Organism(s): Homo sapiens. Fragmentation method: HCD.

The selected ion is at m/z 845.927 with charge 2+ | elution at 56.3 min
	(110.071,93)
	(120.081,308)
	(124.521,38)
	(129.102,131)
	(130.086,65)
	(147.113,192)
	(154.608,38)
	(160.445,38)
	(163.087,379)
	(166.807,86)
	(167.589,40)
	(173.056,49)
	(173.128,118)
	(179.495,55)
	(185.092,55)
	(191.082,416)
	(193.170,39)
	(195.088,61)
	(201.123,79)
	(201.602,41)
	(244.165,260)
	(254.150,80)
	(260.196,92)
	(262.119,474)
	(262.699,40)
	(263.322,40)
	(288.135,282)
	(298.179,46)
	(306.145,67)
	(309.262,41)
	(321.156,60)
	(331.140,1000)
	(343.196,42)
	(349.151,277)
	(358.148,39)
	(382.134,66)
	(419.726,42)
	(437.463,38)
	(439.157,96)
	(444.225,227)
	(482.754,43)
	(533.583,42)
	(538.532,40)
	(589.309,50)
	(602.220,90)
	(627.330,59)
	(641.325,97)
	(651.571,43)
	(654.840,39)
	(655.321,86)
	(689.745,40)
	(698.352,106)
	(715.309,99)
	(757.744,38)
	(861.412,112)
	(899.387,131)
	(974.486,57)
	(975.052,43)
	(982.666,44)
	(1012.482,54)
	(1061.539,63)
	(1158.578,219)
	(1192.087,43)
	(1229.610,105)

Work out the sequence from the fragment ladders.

A neutral mass of 1689.839 Da follows from the precursor at m/z 845.927 with charge 2+.

We read the y series from the C-terminus, starting from water plus a proton (19.018):
y1 147.113: +128.095 = K
y2 260.196: +113.083 = L/I
y ion 641.325: +381.129 = an unresolved gap
y ion 698.352: +57.027 = G
y ion 861.412: +163.060 = Y
y ion 974.486: +113.074 = L/I
y ion 1158.578: +184.092 = a gap that could be P + S
y ion 1229.610: +71.032 = A
End of the y ladder to MH+: 461.24 = an unresolved gap

From the N-terminus, the b series, with one proton (1.007) as its origin:
b1 191.082: +190.075 = F with the terminal +43.01
b2 262.119: +71.037 = A
b3 349.151: +87.032 = S

Between the cleavages of b 349.151 and y 1229.610, by the precursor mass: 113.09 = L/I

Result: [Carbamyl]-FASLA[184.092 Da]LYG[381.129 Da]LK, incomplete where a mass is shown. Mass does not tell L from I, so L stands for either.

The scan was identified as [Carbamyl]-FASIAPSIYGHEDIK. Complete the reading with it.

184.092 = PS (calculated 184.085)
381.129 = HED (calculated 381.128)
The whole peptide comes to 1689.836 Da, against 1689.839 measured.

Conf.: near certain, 99%
Labelled peaks: 110.071 -> imm. H, 120.081 -> imm. F, 129.102 -> y1-H2O, 130.086 -> y1-NH3, 147.113 -> y1, 163.087 -> a1, 173.128 -> internal SI-CO, 185.092 -> internal PS, 191.082 -> b1, 195.088 -> internal GH, 201.123 -> internal SI, 260.196 -> y2, 262.119 -> b2, 298.179 -> internal PSI, 321.156 -> a3, 331.140 -> b3-H2O, 343.196 -> internal ASIA, 349.151 -> b3, 358.148 -> internal YGH, 382.134 -> internal HED, 439.157 -> internal GHED, 444.225 -> b4-H2O, 641.325 -> y5, 655.321 -> internal PSIYGH, 698.352 -> y6, 861.412 -> y7, 974.486 -> y8, 1158.578 -> y10, 1229.610 -> y11